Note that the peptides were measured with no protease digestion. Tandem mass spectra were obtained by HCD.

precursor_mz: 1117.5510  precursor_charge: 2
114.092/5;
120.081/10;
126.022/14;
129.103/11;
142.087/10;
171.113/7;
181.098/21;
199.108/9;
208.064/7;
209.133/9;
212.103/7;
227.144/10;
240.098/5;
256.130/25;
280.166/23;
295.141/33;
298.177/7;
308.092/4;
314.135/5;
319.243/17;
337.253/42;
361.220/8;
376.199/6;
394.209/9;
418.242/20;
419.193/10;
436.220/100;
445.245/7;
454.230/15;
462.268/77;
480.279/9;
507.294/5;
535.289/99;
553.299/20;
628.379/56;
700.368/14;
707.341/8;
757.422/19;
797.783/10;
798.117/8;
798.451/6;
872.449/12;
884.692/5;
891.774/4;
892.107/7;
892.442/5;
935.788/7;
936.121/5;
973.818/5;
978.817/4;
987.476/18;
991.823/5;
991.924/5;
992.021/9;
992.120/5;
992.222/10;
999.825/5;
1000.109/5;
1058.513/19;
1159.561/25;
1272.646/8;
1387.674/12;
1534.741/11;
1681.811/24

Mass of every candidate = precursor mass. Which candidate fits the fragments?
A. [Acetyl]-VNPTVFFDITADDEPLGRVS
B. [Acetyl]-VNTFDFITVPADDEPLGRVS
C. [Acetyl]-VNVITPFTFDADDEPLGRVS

A, sequence [Acetyl]-VNPTVFFDITADDEPLGRVS. Matched b and y ions by option: 17 for A, 9 for B and 9 for C.

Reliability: 99%
Peak annotations: a1 (114.092), immonium F (120.081), b1 (142.087), int LG (171.113), int PT-18 (181.098), int PT (199.108), int NP (212.103), b2 (256.130), int PTV-18 (280.166), int PTV (298.177), y3 (361.220), y4 (418.242), b4-18 (436.220), int PTVF (445.245), b4 (454.230), b5-18 (535.289), b5 (553.299), y6 (628.379), b6 (700.368), int PTVFFD (707.341), y7 (757.422), y8 (872.449), y9 (987.476), y10 (1058.513), y11 (1159.561), y12 (1272.646), y13 (1387.674), y14 (1534.741), y15 (1681.811)